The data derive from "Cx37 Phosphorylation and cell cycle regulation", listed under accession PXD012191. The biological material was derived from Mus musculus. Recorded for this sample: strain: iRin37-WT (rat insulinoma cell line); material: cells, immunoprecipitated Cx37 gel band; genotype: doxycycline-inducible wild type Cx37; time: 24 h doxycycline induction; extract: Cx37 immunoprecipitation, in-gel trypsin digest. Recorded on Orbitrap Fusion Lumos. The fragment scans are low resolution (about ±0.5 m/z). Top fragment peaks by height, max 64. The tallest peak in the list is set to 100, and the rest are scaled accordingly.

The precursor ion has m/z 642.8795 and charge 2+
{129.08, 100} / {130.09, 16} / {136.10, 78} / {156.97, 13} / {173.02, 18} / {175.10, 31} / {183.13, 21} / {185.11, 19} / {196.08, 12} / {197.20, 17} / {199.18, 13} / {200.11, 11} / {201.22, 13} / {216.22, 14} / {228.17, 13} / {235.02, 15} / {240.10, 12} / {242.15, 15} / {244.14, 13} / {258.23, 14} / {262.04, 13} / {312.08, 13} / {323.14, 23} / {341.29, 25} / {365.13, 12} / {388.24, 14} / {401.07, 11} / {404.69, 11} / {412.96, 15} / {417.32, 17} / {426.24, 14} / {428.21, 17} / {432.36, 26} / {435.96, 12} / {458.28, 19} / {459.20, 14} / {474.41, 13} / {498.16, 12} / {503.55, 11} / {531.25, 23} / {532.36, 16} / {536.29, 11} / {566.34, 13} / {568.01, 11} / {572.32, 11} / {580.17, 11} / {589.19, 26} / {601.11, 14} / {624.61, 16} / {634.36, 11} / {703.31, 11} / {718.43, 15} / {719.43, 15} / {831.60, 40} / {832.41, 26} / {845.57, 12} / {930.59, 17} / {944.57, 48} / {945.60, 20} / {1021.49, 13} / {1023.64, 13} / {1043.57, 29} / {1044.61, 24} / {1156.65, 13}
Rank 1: unassigned
Observed mass: 1283.744 Da